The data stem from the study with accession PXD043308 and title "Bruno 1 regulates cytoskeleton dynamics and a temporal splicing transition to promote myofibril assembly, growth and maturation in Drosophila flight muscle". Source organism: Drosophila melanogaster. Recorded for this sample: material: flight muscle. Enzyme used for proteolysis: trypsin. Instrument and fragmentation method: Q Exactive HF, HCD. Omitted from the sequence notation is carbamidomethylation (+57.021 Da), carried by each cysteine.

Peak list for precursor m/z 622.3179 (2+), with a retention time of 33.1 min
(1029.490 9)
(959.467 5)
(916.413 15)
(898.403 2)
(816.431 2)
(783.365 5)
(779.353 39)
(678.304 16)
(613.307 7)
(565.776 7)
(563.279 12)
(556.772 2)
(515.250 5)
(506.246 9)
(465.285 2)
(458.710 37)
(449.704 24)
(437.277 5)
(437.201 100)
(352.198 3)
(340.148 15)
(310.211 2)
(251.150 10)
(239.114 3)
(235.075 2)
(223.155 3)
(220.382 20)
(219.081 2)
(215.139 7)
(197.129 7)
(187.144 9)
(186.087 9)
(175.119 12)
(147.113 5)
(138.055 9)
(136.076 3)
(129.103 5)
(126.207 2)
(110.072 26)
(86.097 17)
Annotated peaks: {"y1": 175.119, "y5": 563.279, "y6": 678.304, "y7": 779.353, "y8": 916.413, "y8^2": 458.710, "y9": 1029.490, "y9^2": 515.250, "y10^2": 565.776, "b2": 215.139, "b4": 465.285, "y8-18": 898.403, "y8-18^2": 449.704, "y9-18^2": 506.246, "y10-18^2": 556.772, "b2-18": 197.129, "b3-18": 310.211, "a2": 187.144, "parent-18^2": 613.307, "internal LH-28": 223.155, "internal HT": 239.114, "internal LH": 251.150, "internal TLH": 352.198, "immonium L/I": 86.097, "immonium H": 110.072}
Best match: ITLHTDSTAER
Confidence: firm
Alternative assignments: none close
Mods: none
Formula: C51H86N16O20
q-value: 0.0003
Species: Drosophila melanogaster
Observed mass: 1242.621 Da